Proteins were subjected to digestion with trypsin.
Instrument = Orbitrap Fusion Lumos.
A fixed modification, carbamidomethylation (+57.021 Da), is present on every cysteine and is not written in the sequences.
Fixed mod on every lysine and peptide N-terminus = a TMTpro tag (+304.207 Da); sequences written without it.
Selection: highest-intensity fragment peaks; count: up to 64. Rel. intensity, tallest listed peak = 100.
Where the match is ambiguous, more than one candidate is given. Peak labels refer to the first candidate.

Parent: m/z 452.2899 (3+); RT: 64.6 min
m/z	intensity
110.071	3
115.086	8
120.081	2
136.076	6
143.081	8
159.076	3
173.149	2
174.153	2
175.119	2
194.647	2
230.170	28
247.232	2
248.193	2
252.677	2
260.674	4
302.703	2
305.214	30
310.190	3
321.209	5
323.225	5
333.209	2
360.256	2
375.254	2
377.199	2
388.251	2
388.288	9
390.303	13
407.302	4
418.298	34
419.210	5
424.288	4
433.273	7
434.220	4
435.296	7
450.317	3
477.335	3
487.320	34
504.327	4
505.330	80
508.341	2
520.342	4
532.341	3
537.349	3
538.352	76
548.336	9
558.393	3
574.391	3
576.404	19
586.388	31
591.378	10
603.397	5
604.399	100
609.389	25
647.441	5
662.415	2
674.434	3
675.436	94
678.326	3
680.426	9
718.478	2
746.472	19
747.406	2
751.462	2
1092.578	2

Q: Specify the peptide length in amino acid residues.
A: It contains 8 residues.

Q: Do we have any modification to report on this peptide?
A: Nope.

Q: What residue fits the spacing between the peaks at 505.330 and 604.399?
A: Difference 99.069, in line with valine (V) (residue mass 99.068).

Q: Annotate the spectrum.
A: b3 604.399 | b4 675.436 | b2 505.330 | y2 538.352 | b2-H2O 487.320 | b1 418.298 | b3-H2O 586.388 | intact tag 305.214 | y3 609.389 | b5 746.472 | a3 576.404 | a1 390.303 | y3-H2O 591.378 | y4 680.426 | int AA 143.081 | int AA-CO 115.086 | a4 647.441 | y2-H2O 520.342 | y2-H2O^2 260.674 | int AS 159.076 | a2 477.335 | y4-H2O 662.415 | a5 718.478 | y5 751.462

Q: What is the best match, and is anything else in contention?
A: {"ISVAAASK": 0.99}